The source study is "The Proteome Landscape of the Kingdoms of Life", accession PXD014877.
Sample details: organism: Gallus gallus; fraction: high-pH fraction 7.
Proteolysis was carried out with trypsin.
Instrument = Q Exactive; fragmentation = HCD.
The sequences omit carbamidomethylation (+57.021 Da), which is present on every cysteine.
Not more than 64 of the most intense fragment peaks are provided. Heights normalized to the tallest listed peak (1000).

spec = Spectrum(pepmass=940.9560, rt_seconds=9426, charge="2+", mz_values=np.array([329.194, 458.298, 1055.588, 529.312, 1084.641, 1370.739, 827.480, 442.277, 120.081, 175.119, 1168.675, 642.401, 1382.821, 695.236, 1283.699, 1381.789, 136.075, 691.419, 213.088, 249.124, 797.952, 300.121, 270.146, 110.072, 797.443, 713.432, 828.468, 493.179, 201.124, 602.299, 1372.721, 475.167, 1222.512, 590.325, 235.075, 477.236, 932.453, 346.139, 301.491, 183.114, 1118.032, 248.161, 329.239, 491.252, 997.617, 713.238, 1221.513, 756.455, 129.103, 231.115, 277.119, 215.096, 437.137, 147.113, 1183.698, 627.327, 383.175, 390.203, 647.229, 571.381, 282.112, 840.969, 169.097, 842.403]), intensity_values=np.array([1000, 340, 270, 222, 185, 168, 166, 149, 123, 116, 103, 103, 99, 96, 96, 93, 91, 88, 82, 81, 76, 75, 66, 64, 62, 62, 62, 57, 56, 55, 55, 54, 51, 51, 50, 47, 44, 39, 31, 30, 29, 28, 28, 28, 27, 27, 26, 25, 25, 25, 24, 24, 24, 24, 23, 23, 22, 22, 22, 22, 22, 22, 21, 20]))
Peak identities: 175.119 -> y1 +R, 329.194 -> y3 +PG, 442.277 -> y4 +I, 529.312 -> y5 +S, 642.401 -> y6 +L, 713.432 -> y7 +A, 827.480 -> y8 +N, 1055.588 -> y10 +DL, 1168.675 -> y11 +I, 1283.699 -> y12 +D, 1370.739 -> y13 +S, 277.119 -> b2 +EF, 713.238 -> b6, 346.139 -> b3-H2O, 493.179 -> b4-H2O, 695.236 -> b6-H2O, 1221.513 -> b11-H2O, 1222.512 -> b11-NH3, 249.124 -> a2, 932.453 -> parent-NH3^2, 183.114 -> internal LS-H2O, 201.124 -> internal LS, 235.075 -> internal SM[Oxidation], 437.137 -> internal SM[Oxidation]SD, 120.081 -> F immonium
Sequence: EFSM[Oxidation]SDIDLNALSIPGR
Certainty: firm, 99%
Backbone bonds with an ion: 12 of 16 | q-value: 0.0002 | Precursor neutral mass: 1879.897 Da | Residues the ladder does not order: E1-F2, S3-M4, D8-L9, P15-G16